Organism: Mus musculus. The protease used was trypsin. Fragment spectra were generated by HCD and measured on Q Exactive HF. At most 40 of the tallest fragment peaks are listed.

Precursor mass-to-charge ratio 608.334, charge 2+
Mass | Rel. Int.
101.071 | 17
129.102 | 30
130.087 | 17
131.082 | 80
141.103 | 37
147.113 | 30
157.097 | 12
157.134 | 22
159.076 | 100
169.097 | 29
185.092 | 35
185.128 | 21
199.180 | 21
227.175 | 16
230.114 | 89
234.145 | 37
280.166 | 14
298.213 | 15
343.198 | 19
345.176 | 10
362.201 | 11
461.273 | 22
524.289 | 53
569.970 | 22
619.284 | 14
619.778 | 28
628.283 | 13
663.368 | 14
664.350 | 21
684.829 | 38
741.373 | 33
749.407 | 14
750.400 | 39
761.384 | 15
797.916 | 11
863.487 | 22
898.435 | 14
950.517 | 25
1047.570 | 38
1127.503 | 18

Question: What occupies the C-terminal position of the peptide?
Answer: Residue: lysine (K).

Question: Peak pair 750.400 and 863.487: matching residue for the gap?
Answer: For a gap of 113.087, the match is leucine or isoleucine (L/I), with residue mass 113.084.

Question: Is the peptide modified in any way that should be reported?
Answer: No modification to report.

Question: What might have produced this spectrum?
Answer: PAPSISSISQTK (very strong)

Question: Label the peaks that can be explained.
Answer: 147.11 -> y1 +K, 663.37 -> y6, 750.40 -> y7 +S, 863.49 -> y8 +I, 950.52 -> y9 +S, 1047.57 -> y10 +P, 524.29 -> y10++, 169.10 -> b2 +PA, 129.10 -> y1-H2O, 130.09 -> y1-NH3, 141.10 -> a2, 101.07 -> imm Q

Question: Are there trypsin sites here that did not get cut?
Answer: Zero.

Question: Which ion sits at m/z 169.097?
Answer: m/z: 169.097 | Ion: b2 | Description: the first 2 residues (PA), charge 1+

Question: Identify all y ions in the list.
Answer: y1, y6, y7, y8, y9 and y10.

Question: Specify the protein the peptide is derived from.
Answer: Neurobeachin (Nbea, Q9EPN1), residues 1718 to 1729.